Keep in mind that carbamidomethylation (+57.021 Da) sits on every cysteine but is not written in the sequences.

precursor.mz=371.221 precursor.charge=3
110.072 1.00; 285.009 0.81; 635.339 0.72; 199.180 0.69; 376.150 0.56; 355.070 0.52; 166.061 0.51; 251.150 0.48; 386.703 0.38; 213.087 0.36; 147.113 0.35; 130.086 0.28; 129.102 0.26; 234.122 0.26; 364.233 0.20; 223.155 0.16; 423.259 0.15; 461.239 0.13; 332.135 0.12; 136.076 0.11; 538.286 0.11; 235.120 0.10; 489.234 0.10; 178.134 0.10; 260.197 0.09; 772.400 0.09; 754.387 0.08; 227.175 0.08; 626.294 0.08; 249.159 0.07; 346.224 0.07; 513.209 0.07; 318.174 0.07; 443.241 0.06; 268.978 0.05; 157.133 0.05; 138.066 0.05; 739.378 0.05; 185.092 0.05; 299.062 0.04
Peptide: IIIHPDYIK (99%)
Mods: none | Elemental formula: C54H86N12O13 | Theoretical neutral mass: 1110.6437 Da | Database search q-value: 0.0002 | Neutral mass: 1110.641 Da | Residues the ladder does not order: none
Ions assigned:
- y1, 147.113
- y2, 260.197
- y3, 423.259
- y4, 538.286
- y5, 635.339
- y5^2+, 318.174
- y6, 772.400
- y6^2+, 386.703
- y7^2+, 443.241
- b2, 227.175
- y1-H2O, 129.102
- y1-NH3, 130.086
- y6-H2O, 754.387
- a2, 199.180
- int PD-CO, 185.092
- int PD, 213.087
- int IH-CO, 223.155
- int HP, 235.120
- int IH, 251.150
- int IIH, 364.233
- int PDY, 376.150
- int PDYI, 489.234
- int HPDY, 513.209
- imm. H, 110.072
- imm. Y, 136.076

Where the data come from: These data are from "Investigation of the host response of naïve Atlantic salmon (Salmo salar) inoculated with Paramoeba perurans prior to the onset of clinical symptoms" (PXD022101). The sample was sourced from Salmo salar. Serum diluted in Tris/SDS buffer, reduced with DTT, FASP clean-up, iodoacetamide alkylation, trypsin digestion, C18 StageTip desalting; 60 min C18 nanoLC gradient, Q Exactive data-dependent top-12 HCD, label-free. Recorded for this sample: material: blood serum. enzyme=trypsin. Recorded with HCD fragmentation (instrument: Q Exactive).